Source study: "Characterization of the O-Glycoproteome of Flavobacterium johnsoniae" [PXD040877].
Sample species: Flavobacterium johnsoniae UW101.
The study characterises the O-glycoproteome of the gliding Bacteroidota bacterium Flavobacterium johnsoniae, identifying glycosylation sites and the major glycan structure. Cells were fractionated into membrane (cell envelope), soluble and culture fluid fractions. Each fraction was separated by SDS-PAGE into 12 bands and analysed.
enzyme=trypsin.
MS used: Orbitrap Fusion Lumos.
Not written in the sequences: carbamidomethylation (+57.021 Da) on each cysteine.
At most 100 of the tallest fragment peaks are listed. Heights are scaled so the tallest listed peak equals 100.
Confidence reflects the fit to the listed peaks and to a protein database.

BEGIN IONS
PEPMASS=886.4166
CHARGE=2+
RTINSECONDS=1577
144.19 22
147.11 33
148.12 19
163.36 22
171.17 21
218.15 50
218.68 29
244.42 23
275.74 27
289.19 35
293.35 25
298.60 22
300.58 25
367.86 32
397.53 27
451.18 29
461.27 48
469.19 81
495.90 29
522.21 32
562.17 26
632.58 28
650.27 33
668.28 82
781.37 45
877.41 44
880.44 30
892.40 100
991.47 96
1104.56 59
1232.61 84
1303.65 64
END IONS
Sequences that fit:
1. (ac)-TMGHAGAIVGGSDDTAAAK	strong, 90%
PTMs: acetylation on the N-terminus
Calculated mass: 1770.8207 Da
Share of listed intensity explained: 71%
Bonds covered: 9 of 18
Protein match: Succinate--CoA ligase [ADP-forming] subunit alpha (sucD, A5FFV4)
Observed mass: 1770.819 Da
Residues whose order the peaks leave open: T1-H4, G6-A7, G10-D14, T15-A16
Fragment ions:
m/z 147.11: y1
m/z 218.15: y2
m/z 289.19: y3
m/z 451.18: b4-H2O
m/z 461.27: y5
m/z 469.19: b4
m/z 522.21: b5-H2O
m/z 650.27: b7-H2O
m/z 668.28: b7
m/z 781.37: b8
m/z 877.41: prec-H2O^2
m/z 880.44: b9
m/z 892.40: y10
m/z 991.47: y11
m/z 1104.56: y12
m/z 1232.61: y14
m/z 1303.65: y15